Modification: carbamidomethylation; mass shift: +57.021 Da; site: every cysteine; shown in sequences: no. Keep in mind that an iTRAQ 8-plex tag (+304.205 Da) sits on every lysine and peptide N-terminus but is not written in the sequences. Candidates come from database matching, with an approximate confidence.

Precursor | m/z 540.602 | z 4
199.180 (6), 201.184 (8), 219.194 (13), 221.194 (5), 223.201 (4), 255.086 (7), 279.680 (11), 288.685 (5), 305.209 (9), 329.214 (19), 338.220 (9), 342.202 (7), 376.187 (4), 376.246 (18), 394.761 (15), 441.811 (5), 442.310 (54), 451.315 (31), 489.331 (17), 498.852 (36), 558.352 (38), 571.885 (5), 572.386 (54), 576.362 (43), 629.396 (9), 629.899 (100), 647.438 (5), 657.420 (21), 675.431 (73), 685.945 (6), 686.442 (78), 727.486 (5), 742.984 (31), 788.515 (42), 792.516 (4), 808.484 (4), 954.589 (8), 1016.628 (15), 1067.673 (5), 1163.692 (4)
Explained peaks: 629.899 [y5 2+], 686.442 [y6 2+], 675.431 [b4], 572.386 [y4 2+], 442.310 [y2 2+], 576.362 [b3], 788.515 [b5], 558.352 [b3-H2O], 498.852 [y3 2+], 742.984 [y7 2+], 451.315 [y1], 657.420 [b4-H2O], 376.246 [b1], 489.331 [b2], 1016.628 [b7], 305.209 [whole tag], 342.202 [LLD internal], 647.438 [a4], 376.187 [LDF internal], 792.516 [y8 2+], 808.484 [DFLK internal], 1163.692 [b8]
Suggested sequence: ALSVLLDFLKK, firm
Modified residues: only the fixed ones; Elemental formula: C81[13C]21H175N22[15N]3O24; Share of listed intensity explained: 82%; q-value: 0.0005; Protein's organism: Phaeodactylum tricornutum; Measured neutral mass: 2158.379 Da

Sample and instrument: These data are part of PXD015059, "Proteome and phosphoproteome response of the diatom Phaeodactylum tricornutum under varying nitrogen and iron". The sample comes from Phaeodactylum tricornutum. Proteins were digested with trypsin. Instrument | LTQ Orbitrap Velos.